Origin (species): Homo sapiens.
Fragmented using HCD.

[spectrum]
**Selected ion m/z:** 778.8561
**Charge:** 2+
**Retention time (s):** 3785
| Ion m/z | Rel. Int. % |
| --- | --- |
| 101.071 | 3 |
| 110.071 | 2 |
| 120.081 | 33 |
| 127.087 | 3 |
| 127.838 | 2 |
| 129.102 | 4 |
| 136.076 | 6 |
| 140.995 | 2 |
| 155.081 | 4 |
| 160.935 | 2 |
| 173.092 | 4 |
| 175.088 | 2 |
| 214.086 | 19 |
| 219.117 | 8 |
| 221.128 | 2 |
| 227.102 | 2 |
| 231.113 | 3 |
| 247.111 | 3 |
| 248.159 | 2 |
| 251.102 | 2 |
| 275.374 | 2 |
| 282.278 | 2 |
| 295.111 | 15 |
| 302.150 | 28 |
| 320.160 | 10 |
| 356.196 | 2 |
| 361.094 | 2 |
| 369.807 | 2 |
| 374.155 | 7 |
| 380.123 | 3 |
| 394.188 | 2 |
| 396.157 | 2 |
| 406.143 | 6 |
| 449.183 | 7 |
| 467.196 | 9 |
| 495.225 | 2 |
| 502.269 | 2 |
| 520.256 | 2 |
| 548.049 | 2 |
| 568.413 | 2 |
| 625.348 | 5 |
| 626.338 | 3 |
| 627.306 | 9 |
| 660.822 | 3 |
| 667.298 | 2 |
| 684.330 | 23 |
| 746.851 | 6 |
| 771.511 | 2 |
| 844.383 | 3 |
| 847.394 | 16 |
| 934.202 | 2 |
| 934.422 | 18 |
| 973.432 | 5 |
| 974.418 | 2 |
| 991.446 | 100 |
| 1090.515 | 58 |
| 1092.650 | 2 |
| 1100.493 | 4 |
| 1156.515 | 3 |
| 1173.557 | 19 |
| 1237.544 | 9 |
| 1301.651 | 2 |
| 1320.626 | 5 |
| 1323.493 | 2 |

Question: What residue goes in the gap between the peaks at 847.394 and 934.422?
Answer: Subtraction gives 87.028, which matches the residue mass of serine (S) (87.032).

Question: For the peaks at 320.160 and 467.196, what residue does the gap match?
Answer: Here the gap is 147.036, a match for methionine (M) with oxidation with its residue mass of 147.035.

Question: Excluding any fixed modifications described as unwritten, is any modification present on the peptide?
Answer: Yes. To report: oxidation on M4.

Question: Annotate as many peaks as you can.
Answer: 374.155 y3, 627.306 y5, 684.330 y6, 847.394 y7, 934.422 y8, 991.446 y9, 1090.515 y10, 1237.544 y11, 173.092 b2, 320.160 b3, 467.196 b4, 667.298 y6-NH3, 973.432 y9-H2O, 974.418 y9-NH3, 1173.557 y11-CH4SO, 1320.626 y12-CH4SO, 155.081 b2-H2O, 302.150 b3-H2O, 449.183 b4-H2O, 502.269 b5-CH4SO, 746.851 parent-CH4SO^2+, 219.117 internal-M[+15.9949]V-CO, 227.102 internal-PE, 247.111 internal-M[+15.9949]V, 251.102 internal-SY, 295.111 internal-FM[+15.9949], 396.157 internal-TFM[+15.9949], 495.225 internal-TFM[+15.9949]V, 120.081 immonium F, 136.076 immonium Y

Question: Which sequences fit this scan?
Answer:
- ATFM[+15.9949]VGSYGPRPEE [confident]